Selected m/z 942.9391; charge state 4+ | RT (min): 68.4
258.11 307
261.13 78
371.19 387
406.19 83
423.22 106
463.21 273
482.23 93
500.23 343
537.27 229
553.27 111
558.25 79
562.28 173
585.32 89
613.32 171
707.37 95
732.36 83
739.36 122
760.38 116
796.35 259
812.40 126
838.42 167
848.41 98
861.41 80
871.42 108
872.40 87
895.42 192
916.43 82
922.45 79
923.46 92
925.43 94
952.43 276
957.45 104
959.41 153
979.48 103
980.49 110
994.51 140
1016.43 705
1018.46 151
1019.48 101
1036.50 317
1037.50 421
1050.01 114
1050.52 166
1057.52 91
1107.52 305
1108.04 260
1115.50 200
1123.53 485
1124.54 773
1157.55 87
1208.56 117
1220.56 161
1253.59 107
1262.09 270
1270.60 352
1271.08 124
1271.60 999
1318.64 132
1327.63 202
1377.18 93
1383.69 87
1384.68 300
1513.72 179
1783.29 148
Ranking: {"GTHTGVWVGVSGSETSEALSRDPETLVGYSM(ox)VGCQR": "90%"}
Modified residues: oxidation on M31
Bonds covered: 17 of 35
Protein match: Fatty acid synthase (FASN, P49327)
Residues: 102-137
Organism: Homo sapiens
Stretches of unproven order: G1-V6, G9-V10, S11-T15, S16-L19, S20-R21, P23-E24, S30-M31, C34-R36
Explained peaks:
1016.43: y9
1107.52: b22²⁺
952.43: y9-CH4SO
463.21: y4
1262.09: b25-H2O²⁺
796.35: y7
1327.63: b26²⁺
1115.50: y10
562.28: y5
838.42: b8
1050.52: b21²⁺ M+1
1220.56: b24²⁺
959.41: y8
994.51: b10
1318.64: b26-H2O²⁺
1271.08: b25²⁺
739.36: b7
1050.01: b21²⁺
553.27: b6
957.45: y17²⁺
1377.18: b27²⁺
1157.55: y21²⁺
406.19: y3
558.25: y10²⁺
Likely also present: LEQELFSGGNTGINFEK (2+, m/z 941.96): b3 371.19, y3 423.22, b4 500.23, y4 537.27, b5 613.32, y6 707.37, b6 760.38, y9 979.48, y10 1036.50, y11 1123.53, y13 1383.69

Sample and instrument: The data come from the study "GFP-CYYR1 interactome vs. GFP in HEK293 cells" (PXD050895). The sample under study is from Homo sapiens. Conditions of this sample: strain: HEK293; material: cell lysate; extract: GFP-Trap affinity pull-down. Protease: trypsin. Fragmentation was carried out by HCD, with Q Exactive HF-X as the instrument.